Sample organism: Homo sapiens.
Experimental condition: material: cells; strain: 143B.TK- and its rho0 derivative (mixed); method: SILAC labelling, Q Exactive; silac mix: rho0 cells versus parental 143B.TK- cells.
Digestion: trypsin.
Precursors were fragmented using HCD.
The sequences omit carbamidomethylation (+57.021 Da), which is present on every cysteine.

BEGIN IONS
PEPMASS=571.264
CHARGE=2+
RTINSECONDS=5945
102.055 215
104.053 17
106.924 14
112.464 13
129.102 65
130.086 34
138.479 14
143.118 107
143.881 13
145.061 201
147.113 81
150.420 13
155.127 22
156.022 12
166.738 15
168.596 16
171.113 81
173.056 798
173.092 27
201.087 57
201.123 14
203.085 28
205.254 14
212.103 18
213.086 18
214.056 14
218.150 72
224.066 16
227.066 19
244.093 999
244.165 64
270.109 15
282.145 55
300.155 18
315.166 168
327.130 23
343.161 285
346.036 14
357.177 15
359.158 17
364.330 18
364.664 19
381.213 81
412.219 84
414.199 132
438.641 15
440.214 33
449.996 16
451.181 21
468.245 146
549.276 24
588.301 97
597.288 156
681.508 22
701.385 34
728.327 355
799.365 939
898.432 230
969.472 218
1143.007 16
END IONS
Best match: [Carbamyl]-EAVAMESYAK
Estimated probability: 99%
Modifications: carbamylation on the N-terminus
Explained intensity: 86%
Bonds covered: 9 of 9
Protein match: T-complex protein 1 subunit beta (CCT2, P78371)
Protein's organism: Homo sapiens
Observed mass: 1140.513 Da
Fragment ions: 244.09: b2, 799.37: y7, 173.06: b1, 728.33: y6, 343.16: b3, 898.43: y8, 969.47: y9, 102.06: immonium E, 145.06: a1, 315.17: a3, 597.29: y5, 468.25: y4, 414.20: b4, 143.12: internal AV-CO, 171.11: internal AV, 381.21: y3, 147.11: y1, 218.15: y2, 129.10: y1-H2O, 130.09: y1-NH3, 203.09: internal AM, 451.18: internal ESYA, 364.66: y6²⁺, 104.05: immonium M, 201.12: y2-NH3